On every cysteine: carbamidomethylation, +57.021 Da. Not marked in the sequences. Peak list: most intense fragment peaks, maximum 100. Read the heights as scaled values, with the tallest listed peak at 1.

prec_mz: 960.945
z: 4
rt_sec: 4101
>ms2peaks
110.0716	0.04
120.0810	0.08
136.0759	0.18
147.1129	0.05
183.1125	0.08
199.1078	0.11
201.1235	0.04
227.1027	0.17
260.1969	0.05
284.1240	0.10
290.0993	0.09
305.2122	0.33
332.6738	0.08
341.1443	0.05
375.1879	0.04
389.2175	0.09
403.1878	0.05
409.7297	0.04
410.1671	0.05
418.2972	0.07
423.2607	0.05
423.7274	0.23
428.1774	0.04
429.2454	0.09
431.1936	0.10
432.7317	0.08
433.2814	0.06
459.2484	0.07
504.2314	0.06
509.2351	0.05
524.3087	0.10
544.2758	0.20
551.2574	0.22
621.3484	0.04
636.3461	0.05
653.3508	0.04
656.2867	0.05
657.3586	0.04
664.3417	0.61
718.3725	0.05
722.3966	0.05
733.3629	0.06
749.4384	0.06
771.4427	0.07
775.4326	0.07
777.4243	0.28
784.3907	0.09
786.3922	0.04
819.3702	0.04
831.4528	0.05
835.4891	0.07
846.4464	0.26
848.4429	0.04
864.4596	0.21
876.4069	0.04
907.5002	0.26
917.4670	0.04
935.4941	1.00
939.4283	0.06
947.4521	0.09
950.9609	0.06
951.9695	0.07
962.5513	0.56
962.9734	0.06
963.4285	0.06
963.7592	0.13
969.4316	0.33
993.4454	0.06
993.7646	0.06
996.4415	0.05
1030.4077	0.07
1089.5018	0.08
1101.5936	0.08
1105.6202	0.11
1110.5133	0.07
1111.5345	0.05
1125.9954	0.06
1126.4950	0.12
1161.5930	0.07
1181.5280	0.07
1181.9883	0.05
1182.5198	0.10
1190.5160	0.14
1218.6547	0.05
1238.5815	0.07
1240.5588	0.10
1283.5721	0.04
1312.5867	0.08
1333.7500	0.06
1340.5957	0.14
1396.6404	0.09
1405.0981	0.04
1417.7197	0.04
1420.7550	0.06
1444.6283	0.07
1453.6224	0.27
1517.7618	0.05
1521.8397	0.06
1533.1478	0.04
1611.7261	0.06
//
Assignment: RGSSYLISAPEGGSVECVDQHSQGTGAYYMETYLK
Assignment confidence: very high
Chemical formula: C165H250N44O58S2; Bond coverage: 22 of 34; Protein: Ribonucleoprotein PTB-binding 2 (RAVER2, Q9HCJ3); Position in protein: 652-686; Residues whose order the peaks leave open: R1-Y5, S14-V15, C17-V18, D19-H21, S22-Q23, G24-T25, G26-A27
Fragment annotation:
mz,ion
110.0716,imm H
136.0759,imm Y
147.1129,y1
183.1125,int(IS-H2O)
199.1078,int(PE-CO)
201.1235,int(IS)
227.1027,int(PE)
260.1969,y2
284.1240,int(PEG)
332.6738,b6 2+
341.1443,int(PEGG)
389.2175,b7 2+
423.2607,y3
423.7274,b8-H2O 2+
428.1774,int(PEGGS)
432.7317,b8 2+
459.2484,b9-H2O 2+
524.3087,y4
551.2574,b5
636.3461,a6
653.3508,y5
664.3417,b6
777.4243,b7
784.3907,y6
846.4464,b8-H2O
864.4596,b8
907.5002,a9
935.4941,b9
947.4521,y7
969.4316,y26 3+
996.4415,y17 2+
1110.5133,y8
1125.9954,y19 2+
1126.4950,y19 2+ iso1
1161.5930,b11
1181.9883,y20-NH3 2+
1190.5160,y20 2+
1238.5815,y10
1283.5721,y22 2+
1340.5957,y24 2+
1396.6404,y12
1405.0981,y25 2+
1444.6283,y26-H2O 2+
1453.6224,y26 2+
1611.7261,y14

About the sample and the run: organism=Homo sapiens. Recorded for this sample: extract: whole proteome; method: triplex SILAC (light/medium/heavy), basic reversed-phase fractionation, Q Exactive; silac mix: light DMSO, medium lenalidomide 1 uM, heavy lenalidomide 10 uM; fraction: 08. Proteins were cut into peptides with trypsin. Precursors were fragmented using HCD.